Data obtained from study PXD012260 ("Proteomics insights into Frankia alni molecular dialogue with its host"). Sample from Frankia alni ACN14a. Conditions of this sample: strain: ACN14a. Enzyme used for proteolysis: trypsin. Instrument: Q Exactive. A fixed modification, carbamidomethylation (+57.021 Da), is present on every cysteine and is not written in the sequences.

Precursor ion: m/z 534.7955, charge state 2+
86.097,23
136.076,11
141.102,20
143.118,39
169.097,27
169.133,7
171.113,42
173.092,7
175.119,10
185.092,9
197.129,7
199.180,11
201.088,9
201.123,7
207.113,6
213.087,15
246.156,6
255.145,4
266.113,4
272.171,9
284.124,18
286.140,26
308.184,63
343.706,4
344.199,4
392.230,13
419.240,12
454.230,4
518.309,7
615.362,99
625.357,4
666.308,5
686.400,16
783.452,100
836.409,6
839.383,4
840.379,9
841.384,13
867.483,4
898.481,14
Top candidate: VADPAPVFPR, 99%
PTMs: none
Protein match: methionine--tRNA ligase (metG, Q0RS10)
Residues: 489-498
Peaks accounted for:
141.102 internal PA-CO
143.118 a2
169.097 internal PA
169.133 internal PV-CO
171.113 b2
175.119 y1
185.092 internal DP-CO
197.129 internal PV
213.087 internal DP
255.145 y2-NH3
272.171 y2
284.124 internal ADP
286.140 b3
308.184 y5²⁺
343.706 y6²⁺
344.199 internal PVF
392.230 y7²⁺
419.240 y3
454.230 b5
518.309 y4
615.362 y5
686.400 y6
783.452 y7
898.481 y8